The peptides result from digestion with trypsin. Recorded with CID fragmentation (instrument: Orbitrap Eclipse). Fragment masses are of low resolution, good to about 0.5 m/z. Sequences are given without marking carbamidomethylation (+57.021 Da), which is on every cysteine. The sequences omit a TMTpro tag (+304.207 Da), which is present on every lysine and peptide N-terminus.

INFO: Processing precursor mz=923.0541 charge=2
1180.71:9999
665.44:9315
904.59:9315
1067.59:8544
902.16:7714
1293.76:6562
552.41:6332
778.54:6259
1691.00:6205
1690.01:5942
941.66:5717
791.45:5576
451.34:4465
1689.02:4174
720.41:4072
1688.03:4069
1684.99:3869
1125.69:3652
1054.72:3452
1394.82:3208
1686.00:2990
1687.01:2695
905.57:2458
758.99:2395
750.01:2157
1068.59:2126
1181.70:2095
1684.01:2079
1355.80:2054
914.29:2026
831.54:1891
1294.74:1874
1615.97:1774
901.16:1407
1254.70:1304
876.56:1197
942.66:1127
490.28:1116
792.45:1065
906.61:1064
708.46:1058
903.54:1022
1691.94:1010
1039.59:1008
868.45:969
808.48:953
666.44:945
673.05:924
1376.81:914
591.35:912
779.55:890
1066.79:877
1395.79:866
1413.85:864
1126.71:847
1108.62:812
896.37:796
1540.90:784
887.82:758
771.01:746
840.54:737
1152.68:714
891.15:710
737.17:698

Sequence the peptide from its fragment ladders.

The neutral mass of the precursor (m/z 923.0541, 2+) is 1844.094 Da.

Take water plus a proton (19.018) as the start and read the y series from the C-terminus:
y1 451.34: +432.32 = K(+304.21)
y2 552.41: +101.07 = T
y3 665.44: +113.03 = L/I
y4 778.54: +113.10 = L/I
y5 941.66: +163.12 = Y
y6 1054.72: +113.06 = L/I
y7 1125.69: +70.97 = A
y8 1254.70: +129.01 = E
y9 1355.80: +101.10 = T
What is left from the last y ion to MH+: 489.30 = a gap that may be A + N, or G + Q, after taking off the terminal +304.21 (this step gives no order)

b series, N-terminal residue first, counted from a proton (1.007):
b2 490.28: +489.27 = a gap that may be A + N, or G + Q, after taking off the terminal +304.21 (this step gives no order)
b3 591.35: +101.07 = T
b4 720.41: +129.06 = E
b5 791.45: +71.04 = A
b6 904.59: +113.14 = L/I
b7 1067.59: +163.00 = Y
b8 1180.71: +113.12 = L/I
b9 1293.76: +113.05 = L/I
b10 1394.82: +101.06 = T
Gap between the last b ion and the whole peptide (MH+, less water): 432.27 = K(+304.21)

The steps fix [gap 489.27]TEALYLLTK, where a mass stands for residues that they leave open. Each L may be isoleucine.

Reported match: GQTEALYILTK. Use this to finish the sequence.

(+304.21)-GQ weighs 489.287, for the gap of 489.27.
Whole peptide: calculated 1844.090 Da, measured 1844.094.

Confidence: 0.99
Interpreted peaks: y1 451.34, y2 552.41, y3 665.44, y4 778.54, y5 941.66, y6 1054.72, y7 1125.69, y8 1254.70, y9 1355.80, b2 490.28, b3 591.35, b4 720.41, b5 791.45, b6 904.59, b7 1067.59, b8 1180.71, b9 1293.76, b10 1394.82, y7-17 1108.62, b10-18 1376.81, a6 876.56, a7 1039.59, a8 1152.68, precursor-18(2+) 914.29, y3 M+1 666.44, y4 M+1 779.55, b5 M+1 792.45, b6 M+1 905.57, y5 M+1 942.66, b7 M+1 1068.59, y7 M+1 1126.71, b8 M+1 1181.70, b9 M+1 1294.74, b10 M+1 1395.79